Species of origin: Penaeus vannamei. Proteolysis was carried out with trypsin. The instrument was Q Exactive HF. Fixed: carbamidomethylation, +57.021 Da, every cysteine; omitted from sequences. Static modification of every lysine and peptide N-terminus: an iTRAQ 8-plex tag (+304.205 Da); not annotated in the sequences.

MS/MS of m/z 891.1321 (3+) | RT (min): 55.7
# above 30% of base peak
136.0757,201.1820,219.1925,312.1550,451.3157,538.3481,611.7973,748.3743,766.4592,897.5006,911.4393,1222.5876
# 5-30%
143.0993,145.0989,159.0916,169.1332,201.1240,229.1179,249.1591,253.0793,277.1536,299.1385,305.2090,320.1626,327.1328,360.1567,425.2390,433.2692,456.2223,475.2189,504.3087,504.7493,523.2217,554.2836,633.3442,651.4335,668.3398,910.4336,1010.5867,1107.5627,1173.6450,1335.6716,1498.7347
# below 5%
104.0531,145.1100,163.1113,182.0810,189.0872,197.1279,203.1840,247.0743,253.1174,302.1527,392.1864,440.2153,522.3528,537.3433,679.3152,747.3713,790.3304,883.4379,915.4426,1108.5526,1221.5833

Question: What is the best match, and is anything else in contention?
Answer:
1. QAEDYPVDLYYLMDLSK - 99%

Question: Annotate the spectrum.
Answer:
- 451.3157: y1 +K
- 538.3481: y2 +S
- 651.4335: y3 +L
- 766.4592: y4 +D
- 897.5006: y5 +M
- 1010.5867: y6 +L
- 1173.6450: y7 +Y
- 433.2692: b1 +Q
- 504.3087: b2 +A
- 633.3442: b3 +E
- 748.3743: b4 +D
- 911.4393: b5 +Y
- 1107.5627: b7 +PV
- 1222.5876: b8 +D
- 1335.6716: b9 +L
- 1498.7347: b10 +Y
- 169.1332: PV-CO internal
- 197.1279: PV internal
- 201.1240: LS internal
- 229.1179: DL internal
- 247.0743: MD internal
- 249.1591: LY-CO internal
- 277.1536: LY internal
- 299.1385: YY-CO internal
- 312.1550: PVD internal
- 327.1328: YY internal
- 360.1567: LMD internal
- 425.2390: PVDL internal
- 440.2153: LYY internal
- 475.2189: DYPV internal
- 523.2217: YLMD internal
- 104.0531: imm(M)
- 136.0757: imm(Y)

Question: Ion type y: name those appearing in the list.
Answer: y1, y2, y3, y4, y5, y6 and y7.

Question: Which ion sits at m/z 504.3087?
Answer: m/z 504.3087, ion b2, the first 2 residues (QA), charge 1+.

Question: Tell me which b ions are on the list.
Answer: b1, b2, b3, b4, b5, b7, b8, b9 and b10.

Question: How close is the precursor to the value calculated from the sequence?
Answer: Expected m/z 891.1310; deviation +1.2 ppm.